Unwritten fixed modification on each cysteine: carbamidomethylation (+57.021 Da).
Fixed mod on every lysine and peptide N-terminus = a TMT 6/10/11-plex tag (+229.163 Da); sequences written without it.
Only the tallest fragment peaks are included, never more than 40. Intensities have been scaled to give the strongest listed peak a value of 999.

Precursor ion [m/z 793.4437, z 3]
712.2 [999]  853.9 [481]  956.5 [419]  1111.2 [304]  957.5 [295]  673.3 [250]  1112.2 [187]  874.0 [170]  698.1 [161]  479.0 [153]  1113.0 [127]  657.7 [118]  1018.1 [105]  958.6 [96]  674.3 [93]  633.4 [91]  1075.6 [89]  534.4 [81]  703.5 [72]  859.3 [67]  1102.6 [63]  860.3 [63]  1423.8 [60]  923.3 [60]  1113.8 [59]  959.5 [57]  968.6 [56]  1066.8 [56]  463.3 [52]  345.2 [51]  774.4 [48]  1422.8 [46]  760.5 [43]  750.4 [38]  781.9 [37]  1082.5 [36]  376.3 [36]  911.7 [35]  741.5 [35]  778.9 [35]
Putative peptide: DVNDTGSFKPPEVASK, very high
Modifications: only the fixed ones
Mass error: -0.2 ppm
Matched intensity: 63%
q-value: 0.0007
Protein: Tight junction protein 1 (TJP1, Q07157)
Location: 1284-1299
Ion assignments: y1 at 376.3, y2 at 463.3, y3 at 534.4, y4 at 633.4, y7 at 956.5, y7++ at 479.0, y8++ at 657.7, y12++ at 853.9, b1 at 345.2, b4 at 673.3, b9 at 1422.8, b9++ at 712.2, b10++ at 760.5, b12++ at 874.0, b4 iso1 at 674.3, y7 iso1 at 957.5

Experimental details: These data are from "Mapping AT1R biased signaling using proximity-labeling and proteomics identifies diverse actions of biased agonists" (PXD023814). Source species: Homo sapiens. The sample: material: cells (streptavidin-enriched proximity-labeled proteins); genotype: doxycycline-inducible AT1R-APEX overexpression; extract: biotin-streptavidin enrichment; method: TMT multiplexed labeling, Orbitrap. Enzyme: trypsin. How were the ions fragmented? By CID. Fragment m/z values are accurate only to about 0.5.